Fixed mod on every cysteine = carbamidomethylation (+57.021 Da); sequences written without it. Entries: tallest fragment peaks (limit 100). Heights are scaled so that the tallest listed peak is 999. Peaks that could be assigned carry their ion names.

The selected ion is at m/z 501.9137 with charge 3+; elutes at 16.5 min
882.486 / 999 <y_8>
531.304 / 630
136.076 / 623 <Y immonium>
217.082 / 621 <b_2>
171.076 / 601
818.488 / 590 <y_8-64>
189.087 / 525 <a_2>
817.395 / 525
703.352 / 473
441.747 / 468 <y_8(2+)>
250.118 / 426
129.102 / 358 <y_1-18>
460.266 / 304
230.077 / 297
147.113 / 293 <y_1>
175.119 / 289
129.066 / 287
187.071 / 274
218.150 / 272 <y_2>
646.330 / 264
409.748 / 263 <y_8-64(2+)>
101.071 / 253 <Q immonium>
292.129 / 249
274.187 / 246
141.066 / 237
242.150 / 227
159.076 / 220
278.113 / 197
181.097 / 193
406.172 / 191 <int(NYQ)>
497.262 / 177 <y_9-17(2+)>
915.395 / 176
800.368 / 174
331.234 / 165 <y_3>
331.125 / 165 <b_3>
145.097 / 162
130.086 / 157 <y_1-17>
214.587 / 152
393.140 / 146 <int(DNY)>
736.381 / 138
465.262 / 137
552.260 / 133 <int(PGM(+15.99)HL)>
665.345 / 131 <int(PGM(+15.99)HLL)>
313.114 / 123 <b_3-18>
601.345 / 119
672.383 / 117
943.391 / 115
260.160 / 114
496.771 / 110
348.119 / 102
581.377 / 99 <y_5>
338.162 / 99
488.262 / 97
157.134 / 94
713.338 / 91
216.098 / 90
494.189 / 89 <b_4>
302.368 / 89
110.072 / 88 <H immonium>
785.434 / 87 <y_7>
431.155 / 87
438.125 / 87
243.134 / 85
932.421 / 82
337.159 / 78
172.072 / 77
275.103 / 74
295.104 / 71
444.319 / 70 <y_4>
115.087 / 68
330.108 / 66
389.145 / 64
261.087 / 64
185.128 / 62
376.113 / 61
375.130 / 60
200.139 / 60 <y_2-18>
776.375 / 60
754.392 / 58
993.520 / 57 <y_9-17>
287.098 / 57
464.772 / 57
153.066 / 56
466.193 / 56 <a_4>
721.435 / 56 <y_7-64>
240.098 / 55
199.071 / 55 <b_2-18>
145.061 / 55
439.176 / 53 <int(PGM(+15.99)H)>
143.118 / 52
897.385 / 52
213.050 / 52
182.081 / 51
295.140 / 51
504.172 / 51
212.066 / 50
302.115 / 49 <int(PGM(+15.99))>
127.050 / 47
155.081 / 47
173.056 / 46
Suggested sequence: TDNYQPGM(+15.99)HLLAK
Match confidence: 99%
Alternative assignments: none found
Modifications: oxidation on M8
Formula: C65H102N18O21S
Precursor mass error: +0.3 ppm
Matched intensity: 43%
Precursor neutral mass: 1502.719 Da

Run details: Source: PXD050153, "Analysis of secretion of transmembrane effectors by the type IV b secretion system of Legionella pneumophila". Sample: Legionella pneumophila. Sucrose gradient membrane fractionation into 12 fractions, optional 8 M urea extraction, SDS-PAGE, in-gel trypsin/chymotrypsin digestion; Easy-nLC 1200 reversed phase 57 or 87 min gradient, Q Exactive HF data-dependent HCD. Digestion protease: trypsin. Fragment ions were generated by HCD.